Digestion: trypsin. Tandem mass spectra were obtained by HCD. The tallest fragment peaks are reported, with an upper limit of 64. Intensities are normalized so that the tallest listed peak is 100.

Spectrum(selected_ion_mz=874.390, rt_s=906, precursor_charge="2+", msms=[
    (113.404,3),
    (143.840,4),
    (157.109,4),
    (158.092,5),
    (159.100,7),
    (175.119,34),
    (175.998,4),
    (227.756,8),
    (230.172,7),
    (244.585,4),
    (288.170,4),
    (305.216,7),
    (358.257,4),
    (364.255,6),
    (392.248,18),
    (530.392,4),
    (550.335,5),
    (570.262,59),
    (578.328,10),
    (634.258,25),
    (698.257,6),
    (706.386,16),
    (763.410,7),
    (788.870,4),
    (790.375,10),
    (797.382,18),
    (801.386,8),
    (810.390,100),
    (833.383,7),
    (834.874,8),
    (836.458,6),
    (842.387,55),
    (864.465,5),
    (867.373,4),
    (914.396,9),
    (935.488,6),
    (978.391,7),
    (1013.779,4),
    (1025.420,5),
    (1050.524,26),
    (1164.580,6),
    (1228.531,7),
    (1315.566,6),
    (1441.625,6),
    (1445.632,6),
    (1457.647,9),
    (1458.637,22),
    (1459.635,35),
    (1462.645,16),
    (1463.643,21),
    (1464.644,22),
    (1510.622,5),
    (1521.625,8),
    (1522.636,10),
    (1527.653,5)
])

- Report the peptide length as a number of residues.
  Residue count: 13.

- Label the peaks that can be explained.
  {"1459.635": "b11 13C", "175.119": "y1", "1050.524": "b7", "1458.637": "b11", "392.248": "b1", "706.386": "b3", "578.328": "b2", "763.410": "b4", "305.216": "cleaved tag", "836.458": "a5", "364.255": "a1", "1441.625": "b11-17", "1164.580": "b9", "935.488": "b6", "698.257": "y6", "158.092": "y1-17", "550.335": "a2", "864.465": "b5", "157.109": "y1-18"}

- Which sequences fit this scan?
  [TMTpro]-SWQGTADGGM[Oxidation]M[Oxidation]DR
Reliability: 99%

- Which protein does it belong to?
  Scaffold attachment factor B1 (SAFB, Q15424), residues 832 to 844.